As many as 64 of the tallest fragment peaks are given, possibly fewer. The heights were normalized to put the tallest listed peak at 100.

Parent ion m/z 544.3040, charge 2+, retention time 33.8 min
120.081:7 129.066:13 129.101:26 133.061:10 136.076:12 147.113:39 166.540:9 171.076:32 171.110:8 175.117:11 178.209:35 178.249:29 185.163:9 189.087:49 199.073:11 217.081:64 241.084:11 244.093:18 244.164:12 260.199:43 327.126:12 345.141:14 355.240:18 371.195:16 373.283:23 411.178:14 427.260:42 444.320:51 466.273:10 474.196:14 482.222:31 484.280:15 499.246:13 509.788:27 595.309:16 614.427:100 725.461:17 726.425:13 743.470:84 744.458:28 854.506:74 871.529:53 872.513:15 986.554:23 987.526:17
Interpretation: TDQEGLALLK (confidence 99%)
PTMs: none
Theoretical neutral mass: 1086.5921 Da
Explained intensity: 64%
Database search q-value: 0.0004
Measured neutral mass: 1086.593 Da
Peak identities:
  147.113 y1
  260.199 y2
  373.283 y3
  444.320 y4
  614.427 y6
  743.470 y7
  871.529 y8
  986.554 y9
  217.081 b2
  345.141 b3
  129.101 y1-18
  725.461 y7-18
  854.506 y8-17
  427.260 y8-18^2
  199.073 b2-18
  327.126 b3-18
  189.087 a2
  244.093 int. DQ
  371.195 int. EGLA

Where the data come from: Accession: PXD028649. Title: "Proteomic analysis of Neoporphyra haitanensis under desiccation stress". The specimen is from Pyropia haitanensis. Conditions of this sample: material: thalli; treatment: desiccation to 5% relative water content. The proteins underwent trypsin digestion. These are HCD spectra acquired on Orbitrap Fusion Lumos.